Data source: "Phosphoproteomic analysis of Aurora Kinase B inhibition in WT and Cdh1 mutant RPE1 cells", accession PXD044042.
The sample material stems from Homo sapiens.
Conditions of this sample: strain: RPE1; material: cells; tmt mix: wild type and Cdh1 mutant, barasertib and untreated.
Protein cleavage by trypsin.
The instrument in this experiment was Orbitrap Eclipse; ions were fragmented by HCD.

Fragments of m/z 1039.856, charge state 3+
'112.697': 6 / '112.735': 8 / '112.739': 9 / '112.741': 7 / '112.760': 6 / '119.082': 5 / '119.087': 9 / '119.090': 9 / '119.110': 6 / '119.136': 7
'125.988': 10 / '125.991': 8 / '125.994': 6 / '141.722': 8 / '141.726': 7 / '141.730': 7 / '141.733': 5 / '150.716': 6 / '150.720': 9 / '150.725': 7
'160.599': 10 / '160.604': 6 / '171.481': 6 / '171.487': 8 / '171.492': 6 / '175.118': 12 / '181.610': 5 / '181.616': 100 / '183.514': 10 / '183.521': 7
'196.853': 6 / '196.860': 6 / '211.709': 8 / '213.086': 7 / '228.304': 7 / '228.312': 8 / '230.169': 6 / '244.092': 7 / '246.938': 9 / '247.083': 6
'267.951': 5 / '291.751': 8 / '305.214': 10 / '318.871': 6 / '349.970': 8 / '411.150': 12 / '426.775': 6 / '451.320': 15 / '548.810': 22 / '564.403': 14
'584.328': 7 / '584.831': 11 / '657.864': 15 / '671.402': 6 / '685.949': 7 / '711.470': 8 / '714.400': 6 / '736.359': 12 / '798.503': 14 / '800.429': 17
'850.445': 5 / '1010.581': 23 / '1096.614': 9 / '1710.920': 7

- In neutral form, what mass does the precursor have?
  Using (m/z − 1.00728) × 3, the mass is 3116.546 Da.

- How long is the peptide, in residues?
  The peptide has 19 residues.

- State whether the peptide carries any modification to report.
  Yes, modified as follows: a TMTpro tag on the N-terminus, a TMTpro tag on K1, phosphorylation on T12 and a TMTpro tag on K19.

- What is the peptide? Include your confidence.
    (+304.21)-K(+304.21)DEDAFLGDPDT(+79.97)DPDSFLK(+304.21), very strong, 99%

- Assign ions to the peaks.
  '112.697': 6 [n/a] / '112.735': 8 [n/a] / '112.739': 9 [n/a] / '112.741': 7 [n/a] / '112.760': 6 [n/a] / '119.082': 5 [n/a] / '119.087': 9 [n/a] / '119.090': 9 [n/a] / '119.110': 6 [n/a] / '119.136': 7 [n/a]
'125.988': 10 [n/a] / '125.991': 8 [n/a] / '125.994': 6 [n/a] / '141.722': 8 [n/a] / '141.726': 7 [n/a] / '141.730': 7 [n/a] / '141.733': 5 [n/a] / '150.716': 6 [n/a] / '150.720': 9 [n/a] / '150.725': 7 [n/a]
'160.599': 10 [n/a] / '160.604': 6 [n/a] / '171.481': 6 [n/a] / '171.487': 8 [n/a] / '171.492': 6 [n/a] / '175.118': 12 [n/a] / '181.610': 5 [n/a] / '181.616': 100 [n/a] / '183.514': 10 [n/a] / '183.521': 7 [n/a]
'196.853': 6 [n/a] / '196.860': 6 [n/a] / '211.709': 8 [n/a] / '213.086': 7 [n/a] / '228.304': 7 [n/a] / '228.312': 8 [n/a] / '230.169': 6 [n/a] / '244.092': 7 [n/a] / '246.938': 9 [n/a] / '247.083': 6 [n/a]
'267.951': 5 [n/a] / '291.751': 8 [n/a] / '305.214': 10 [intact tag] / '318.871': 6 [n/a] / '349.970': 8 [n/a] / '411.150': 12 [n/a] / '426.775': 6 [b2++] / '451.320': 15 [y1] / '548.810': 22 [b4++] / '564.403': 14 [y2]
'584.328': 7 [b5++] / '584.831': 11 [n/a] / '657.864': 15 [b6++] / '671.402': 6 [n/a] / '685.949': 7 [n/a] / '711.470': 8 [y3] / '714.400': 6 [b7++] / '736.359': 12 [n/a] / '798.503': 14 [y4] / '800.429': 17 [b9++]
'850.445': 5 [n/a] / '1010.581': 23 [y6] / '1096.614': 9 [b4] / '1710.920': 7 [n/a]